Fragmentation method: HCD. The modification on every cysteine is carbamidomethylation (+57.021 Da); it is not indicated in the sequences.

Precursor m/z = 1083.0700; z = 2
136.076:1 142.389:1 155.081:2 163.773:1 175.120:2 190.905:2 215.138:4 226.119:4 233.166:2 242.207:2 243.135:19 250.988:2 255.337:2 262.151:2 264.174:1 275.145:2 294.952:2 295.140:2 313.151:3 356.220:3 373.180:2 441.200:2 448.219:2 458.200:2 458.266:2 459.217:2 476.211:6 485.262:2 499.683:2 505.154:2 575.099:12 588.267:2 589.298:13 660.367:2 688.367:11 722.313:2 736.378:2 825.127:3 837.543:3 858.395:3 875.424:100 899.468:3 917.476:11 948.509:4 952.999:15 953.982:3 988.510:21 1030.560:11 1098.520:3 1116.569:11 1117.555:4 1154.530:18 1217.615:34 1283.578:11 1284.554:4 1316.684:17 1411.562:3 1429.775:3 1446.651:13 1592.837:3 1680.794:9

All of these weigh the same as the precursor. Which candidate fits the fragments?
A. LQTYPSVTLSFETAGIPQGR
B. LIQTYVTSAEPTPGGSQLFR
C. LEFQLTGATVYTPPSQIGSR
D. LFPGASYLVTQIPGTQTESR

The answer is D. Tally of matched b and y ions: 1 for A, 1 for B, 3 for C and 11 for D.

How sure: 99%
Fragment matches:
175.120	y1
262.151	y2
875.424	y8
988.510	y9
1116.569	y10
1217.615	y11
1316.684	y12
1429.775	y13
1592.837	y14
952.999	y18++
736.378	b7
373.180	y3-H2O
858.395	y8-NH3
233.166	a2
155.081	internal PG
226.119	internal PGA
313.151	internal PGAS
589.298	internal PGASYL
136.076	imm Y